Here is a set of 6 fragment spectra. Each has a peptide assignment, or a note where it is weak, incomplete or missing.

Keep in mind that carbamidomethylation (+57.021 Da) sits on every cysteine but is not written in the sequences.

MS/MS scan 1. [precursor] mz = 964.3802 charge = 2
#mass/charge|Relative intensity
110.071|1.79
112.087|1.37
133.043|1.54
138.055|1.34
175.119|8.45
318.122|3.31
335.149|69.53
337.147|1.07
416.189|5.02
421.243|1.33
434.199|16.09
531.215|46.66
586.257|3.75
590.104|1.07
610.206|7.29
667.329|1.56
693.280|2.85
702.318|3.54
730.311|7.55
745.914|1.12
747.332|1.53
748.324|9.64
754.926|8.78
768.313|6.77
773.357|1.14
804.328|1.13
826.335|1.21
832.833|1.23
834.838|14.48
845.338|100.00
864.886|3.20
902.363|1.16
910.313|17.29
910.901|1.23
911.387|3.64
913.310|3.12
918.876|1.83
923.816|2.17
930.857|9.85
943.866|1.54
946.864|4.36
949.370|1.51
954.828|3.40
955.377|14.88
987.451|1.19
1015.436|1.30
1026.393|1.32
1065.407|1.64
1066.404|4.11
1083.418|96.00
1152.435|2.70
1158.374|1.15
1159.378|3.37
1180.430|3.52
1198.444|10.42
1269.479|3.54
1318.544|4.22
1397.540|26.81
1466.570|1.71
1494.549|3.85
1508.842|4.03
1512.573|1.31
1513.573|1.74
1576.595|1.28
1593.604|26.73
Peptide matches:
1. GSDRDGAADGLSSECDCR 0.99
Intensity explained: 79%
Peak labels:
- y1, 175.119
- y2, 335.149
- y4, 610.206
- y7, 913.310
- y8, 1026.393
- y9, 1083.418
- y10, 1198.444
- y11, 1269.479
- y13, 1397.540
- y14, 1512.573
- y15 2+, 834.838
- b4, 416.189
- b5, 531.215
- b8, 730.311
- b9, 845.338
- b10, 902.363
- b11, 1015.436
- b14, 1318.544
- b16, 1593.604
- y2-NH3, 318.122
- y9-H2O, 1065.407
- y10-H2O, 1180.430
- y14-H2O, 1494.549
- b13-H2O 2+, 586.257
- a8, 702.318
- a11, 987.451
- parent-H2O 2+, 955.377
- immonium R-NH3, 112.087
- immonium C(cam), 133.043
- y14 isotope, 1513.573

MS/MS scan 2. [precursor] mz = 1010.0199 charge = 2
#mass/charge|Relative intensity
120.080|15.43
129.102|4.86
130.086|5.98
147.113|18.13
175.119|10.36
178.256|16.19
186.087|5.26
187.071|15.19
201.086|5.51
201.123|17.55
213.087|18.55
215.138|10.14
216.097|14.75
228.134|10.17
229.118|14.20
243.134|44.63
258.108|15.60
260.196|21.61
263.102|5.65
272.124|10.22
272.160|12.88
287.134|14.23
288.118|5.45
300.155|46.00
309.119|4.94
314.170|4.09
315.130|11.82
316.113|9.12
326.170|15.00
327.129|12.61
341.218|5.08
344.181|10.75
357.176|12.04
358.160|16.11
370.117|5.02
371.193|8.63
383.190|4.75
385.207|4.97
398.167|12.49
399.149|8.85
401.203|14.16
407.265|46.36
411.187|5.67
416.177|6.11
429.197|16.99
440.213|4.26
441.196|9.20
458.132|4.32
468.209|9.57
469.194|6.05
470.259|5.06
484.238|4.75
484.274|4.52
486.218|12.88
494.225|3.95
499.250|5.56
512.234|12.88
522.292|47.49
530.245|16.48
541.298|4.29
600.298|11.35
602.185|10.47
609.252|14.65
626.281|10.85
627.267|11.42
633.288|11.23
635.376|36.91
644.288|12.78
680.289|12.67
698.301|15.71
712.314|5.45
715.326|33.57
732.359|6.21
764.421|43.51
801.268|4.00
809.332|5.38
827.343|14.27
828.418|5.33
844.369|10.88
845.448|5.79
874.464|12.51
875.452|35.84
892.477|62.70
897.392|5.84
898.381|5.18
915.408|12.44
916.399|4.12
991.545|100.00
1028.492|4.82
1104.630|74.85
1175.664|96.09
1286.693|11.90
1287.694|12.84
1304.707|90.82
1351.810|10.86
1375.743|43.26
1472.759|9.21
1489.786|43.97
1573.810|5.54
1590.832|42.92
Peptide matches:
1. ADLETNAEALVQEIDFLK 0.99
Intensity explained: 84%
Peak labels:
- y1, 147.113
- y2, 260.196
- y3, 407.265
- y4, 522.292
- y5, 635.376
- y6, 764.421
- y7, 892.477
- y8, 991.545
- y9, 1104.630
- y10, 1175.664
- y11, 1304.707
- y12, 1375.743
- y13, 1489.786
- y14, 1590.832
- b2, 187.071
- b3, 300.155
- b4, 429.197
- b5, 530.245
- b6, 644.288
- b7, 715.326
- b8, 844.369
- b9, 915.408
- b10, 1028.492
- y1-H2O, 129.102
- y1-NH3, 130.086
- y7-H2O, 874.464
- y7-NH3, 875.452
- y11-H2O, 1286.693
- y13-NH3, 1472.759
- y14-NH3, 1573.810
- b4-H2O, 411.187
- b5-H2O, 512.234
- b6-H2O, 626.281
- b6-NH3, 627.267
- b7-NH3, 698.301
- b8-NH3, 827.343
- b9-H2O, 897.392
- b9-NH3, 898.381
- a3, 272.160
- a4, 401.203
- int(NA), 186.087
- int(AE), 201.086
- int(DL-CO), 201.123
- int(LE-CO), 215.138
- int(TN), 216.097
- int(VQ), 228.134
- int(DL), 229.118
- int(LE), 243.134
- int(QE), 258.108
- int(DF), 263.102
- int(AEA), 272.124
- int(TNA), 287.134
- int(EAL), 314.170
- int(NAE), 315.130
- int(LET-H2O), 326.170
- int(LVQ), 341.218
- int(LET), 344.181
- int(VQE), 357.176
- int(DLE), 358.160
- int(QEI), 371.193
- int(AEAL), 385.207
- int(ETNA), 416.177
- int(LVQE), 470.259
- int(QEID), 486.218
- immonium F, 120.080
- y11-H2O isotope, 1287.694

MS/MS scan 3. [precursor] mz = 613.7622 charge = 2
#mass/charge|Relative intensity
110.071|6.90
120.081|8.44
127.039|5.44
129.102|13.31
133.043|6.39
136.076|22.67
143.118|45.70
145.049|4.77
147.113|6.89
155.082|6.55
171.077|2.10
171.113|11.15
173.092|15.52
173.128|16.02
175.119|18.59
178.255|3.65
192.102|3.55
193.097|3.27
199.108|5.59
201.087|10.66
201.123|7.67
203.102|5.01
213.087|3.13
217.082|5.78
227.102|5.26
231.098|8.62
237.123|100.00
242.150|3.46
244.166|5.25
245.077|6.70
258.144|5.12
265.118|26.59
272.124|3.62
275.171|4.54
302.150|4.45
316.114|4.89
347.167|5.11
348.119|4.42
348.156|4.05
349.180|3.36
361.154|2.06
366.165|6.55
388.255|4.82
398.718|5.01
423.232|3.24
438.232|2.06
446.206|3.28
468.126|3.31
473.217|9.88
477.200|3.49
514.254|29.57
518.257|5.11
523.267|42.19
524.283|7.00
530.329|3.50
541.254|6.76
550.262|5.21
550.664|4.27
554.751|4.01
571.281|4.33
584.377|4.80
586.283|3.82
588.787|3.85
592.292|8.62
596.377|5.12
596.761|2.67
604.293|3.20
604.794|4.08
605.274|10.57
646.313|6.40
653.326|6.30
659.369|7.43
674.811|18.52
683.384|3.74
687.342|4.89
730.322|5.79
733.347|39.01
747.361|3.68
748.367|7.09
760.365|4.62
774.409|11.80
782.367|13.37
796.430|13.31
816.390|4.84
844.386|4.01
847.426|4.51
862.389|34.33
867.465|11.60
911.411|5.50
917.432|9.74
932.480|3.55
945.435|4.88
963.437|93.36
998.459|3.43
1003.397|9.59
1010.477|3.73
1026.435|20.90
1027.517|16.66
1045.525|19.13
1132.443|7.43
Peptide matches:
1. AEDEEETTFR 0.90
Intensity explained: 11%
Peak labels:
- y1, 175.119
- y3, 423.232
- y4, 524.283
- y5, 653.326
- y6, 782.367
- y7, 911.411
- y8, 1026.435
- b2, 201.087
- b3, 316.114
- a2, 173.092
- immonium F, 120.081

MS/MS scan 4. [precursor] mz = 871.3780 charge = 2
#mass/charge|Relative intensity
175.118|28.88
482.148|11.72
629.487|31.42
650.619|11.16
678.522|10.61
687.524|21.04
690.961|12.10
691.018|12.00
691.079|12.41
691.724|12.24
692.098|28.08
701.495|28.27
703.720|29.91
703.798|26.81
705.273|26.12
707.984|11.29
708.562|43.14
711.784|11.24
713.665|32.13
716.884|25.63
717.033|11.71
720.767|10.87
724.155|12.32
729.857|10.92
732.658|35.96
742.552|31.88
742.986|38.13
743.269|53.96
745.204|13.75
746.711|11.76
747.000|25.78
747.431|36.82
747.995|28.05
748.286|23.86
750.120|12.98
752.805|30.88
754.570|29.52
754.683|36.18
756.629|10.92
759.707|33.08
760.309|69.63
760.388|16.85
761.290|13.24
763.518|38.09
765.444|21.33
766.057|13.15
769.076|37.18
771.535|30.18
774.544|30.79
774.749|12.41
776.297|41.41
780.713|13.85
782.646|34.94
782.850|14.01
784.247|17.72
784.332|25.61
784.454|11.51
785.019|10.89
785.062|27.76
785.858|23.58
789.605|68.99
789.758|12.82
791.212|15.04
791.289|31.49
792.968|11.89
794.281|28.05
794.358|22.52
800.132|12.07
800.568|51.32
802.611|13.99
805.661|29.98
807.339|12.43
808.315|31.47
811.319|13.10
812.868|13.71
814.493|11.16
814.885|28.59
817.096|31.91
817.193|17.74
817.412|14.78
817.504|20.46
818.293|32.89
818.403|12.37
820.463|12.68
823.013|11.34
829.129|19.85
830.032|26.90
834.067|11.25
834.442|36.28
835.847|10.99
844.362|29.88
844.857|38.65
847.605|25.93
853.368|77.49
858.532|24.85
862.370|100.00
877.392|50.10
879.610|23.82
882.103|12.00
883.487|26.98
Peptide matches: unidentified

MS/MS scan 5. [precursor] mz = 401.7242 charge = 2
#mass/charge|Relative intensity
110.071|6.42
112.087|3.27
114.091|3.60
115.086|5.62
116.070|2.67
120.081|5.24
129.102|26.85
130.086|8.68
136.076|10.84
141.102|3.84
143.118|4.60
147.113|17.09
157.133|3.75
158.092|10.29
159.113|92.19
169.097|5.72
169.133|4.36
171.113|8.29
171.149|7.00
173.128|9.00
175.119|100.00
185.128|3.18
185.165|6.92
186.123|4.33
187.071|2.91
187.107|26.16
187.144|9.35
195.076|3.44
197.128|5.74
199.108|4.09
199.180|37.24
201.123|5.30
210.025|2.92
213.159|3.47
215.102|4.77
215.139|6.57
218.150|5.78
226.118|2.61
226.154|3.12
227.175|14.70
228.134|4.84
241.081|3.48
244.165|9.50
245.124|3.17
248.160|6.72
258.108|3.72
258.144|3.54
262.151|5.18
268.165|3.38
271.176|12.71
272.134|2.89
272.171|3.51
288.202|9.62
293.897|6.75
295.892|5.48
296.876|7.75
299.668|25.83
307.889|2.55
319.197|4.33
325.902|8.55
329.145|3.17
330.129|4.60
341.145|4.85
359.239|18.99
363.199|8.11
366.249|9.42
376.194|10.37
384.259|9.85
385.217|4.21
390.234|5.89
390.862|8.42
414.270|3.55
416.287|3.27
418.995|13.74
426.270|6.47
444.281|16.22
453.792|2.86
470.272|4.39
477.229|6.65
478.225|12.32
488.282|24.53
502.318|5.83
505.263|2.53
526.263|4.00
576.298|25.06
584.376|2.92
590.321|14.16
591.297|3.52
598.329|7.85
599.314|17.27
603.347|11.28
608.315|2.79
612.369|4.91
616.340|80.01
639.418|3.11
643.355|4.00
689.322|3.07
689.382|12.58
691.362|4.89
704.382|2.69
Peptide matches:
1. SVQEALR 0.85
Intensity explained: 45%
Peak labels:
- y1, 175.119
- y2, 288.202
- y3, 359.239
- y4, 488.282
- y5, 616.340
- b2, 187.107
- y1-NH3, 158.092
- y2-NH3, 271.176
- y4-H2O, 470.272
- y5-H2O, 598.329
- y5-NH3, 599.314
- y5-H2O 2+, 299.668
- b2-H2O, 169.097
- a2, 159.113
- int(AL-CO), 157.133
- int(AL), 185.128
- int(VQ), 228.134
- int(QE), 258.108
- int(QEA), 329.145
- immonium R-NH3, 112.087

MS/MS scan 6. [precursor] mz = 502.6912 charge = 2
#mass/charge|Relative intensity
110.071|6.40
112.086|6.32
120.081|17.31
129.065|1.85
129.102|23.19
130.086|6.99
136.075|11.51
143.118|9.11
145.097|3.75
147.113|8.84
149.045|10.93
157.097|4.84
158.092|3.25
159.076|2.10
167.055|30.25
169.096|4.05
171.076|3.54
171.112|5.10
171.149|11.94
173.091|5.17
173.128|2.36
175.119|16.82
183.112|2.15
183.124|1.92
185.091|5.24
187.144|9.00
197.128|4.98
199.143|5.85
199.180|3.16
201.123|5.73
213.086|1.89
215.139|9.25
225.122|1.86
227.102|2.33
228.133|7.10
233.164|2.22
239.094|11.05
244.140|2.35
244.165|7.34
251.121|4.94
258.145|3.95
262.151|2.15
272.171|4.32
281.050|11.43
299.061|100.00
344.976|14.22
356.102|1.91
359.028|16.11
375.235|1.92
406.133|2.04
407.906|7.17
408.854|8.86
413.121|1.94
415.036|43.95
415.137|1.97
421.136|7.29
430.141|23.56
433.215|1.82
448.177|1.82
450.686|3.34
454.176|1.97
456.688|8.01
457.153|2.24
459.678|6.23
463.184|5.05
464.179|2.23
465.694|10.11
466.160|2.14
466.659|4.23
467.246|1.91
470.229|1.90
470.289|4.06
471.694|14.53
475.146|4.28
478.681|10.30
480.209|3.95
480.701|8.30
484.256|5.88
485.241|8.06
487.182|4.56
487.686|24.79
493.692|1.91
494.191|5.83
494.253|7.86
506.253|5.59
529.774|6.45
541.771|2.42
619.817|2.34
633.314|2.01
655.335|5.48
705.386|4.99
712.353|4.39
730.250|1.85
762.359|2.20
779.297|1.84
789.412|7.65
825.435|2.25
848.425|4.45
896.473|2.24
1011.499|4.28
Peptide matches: unidentified

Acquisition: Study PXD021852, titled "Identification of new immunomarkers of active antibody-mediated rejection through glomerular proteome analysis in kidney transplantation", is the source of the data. The sample is from Homo sapiens. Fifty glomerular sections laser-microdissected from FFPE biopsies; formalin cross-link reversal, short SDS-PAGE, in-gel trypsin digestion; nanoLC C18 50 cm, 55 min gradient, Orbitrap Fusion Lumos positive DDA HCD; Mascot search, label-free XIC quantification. The peptides result from digestion with trypsin. MS/MS acquired on Orbitrap Fusion Lumos.